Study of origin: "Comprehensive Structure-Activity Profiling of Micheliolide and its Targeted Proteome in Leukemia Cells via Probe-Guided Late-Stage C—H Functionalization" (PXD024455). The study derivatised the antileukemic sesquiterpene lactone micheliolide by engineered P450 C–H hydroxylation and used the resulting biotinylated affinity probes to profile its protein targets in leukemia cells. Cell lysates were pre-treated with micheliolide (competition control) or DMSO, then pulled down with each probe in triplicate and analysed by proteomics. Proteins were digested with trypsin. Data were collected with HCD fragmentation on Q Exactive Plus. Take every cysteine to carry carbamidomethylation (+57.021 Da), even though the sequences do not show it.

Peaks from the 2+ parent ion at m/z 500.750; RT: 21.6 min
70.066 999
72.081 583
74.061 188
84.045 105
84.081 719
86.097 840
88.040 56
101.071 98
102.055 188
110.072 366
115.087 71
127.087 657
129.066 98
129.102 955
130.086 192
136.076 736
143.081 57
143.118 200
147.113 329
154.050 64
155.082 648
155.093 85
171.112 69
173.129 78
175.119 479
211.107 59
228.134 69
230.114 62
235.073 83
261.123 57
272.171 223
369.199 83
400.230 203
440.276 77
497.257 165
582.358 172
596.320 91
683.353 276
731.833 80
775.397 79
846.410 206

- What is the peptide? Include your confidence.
  * GPYSVQGHR: 99%

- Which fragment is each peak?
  [(175.119, "y1"), (369.199, "y3"), (497.257, "y4"), (596.320, "y5"), (683.353, "y6"), (846.410, "y7"), (155.082, "b2"), (127.087, "a2"), (228.134, "internal-VQ"), (261.123, "internal-PY"), (70.066, "imm. P"), (72.081, "imm. V"), (84.045, "imm. Q-NH3"), (101.071, "imm. Q"), (110.072, "imm. H"), (136.076, "imm. Y")]

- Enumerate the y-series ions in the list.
  y1, y3, y4, y5, y6 and y7.

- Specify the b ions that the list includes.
  b2.

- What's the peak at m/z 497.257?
  The ion at m/z 497.257 is y4, corresponding to the last 4 residues (QGHR), charge 1+.

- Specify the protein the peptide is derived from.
  Lysine-specific demethylase 3B (KDM3B, Q7LBC6), residues 194 to 202.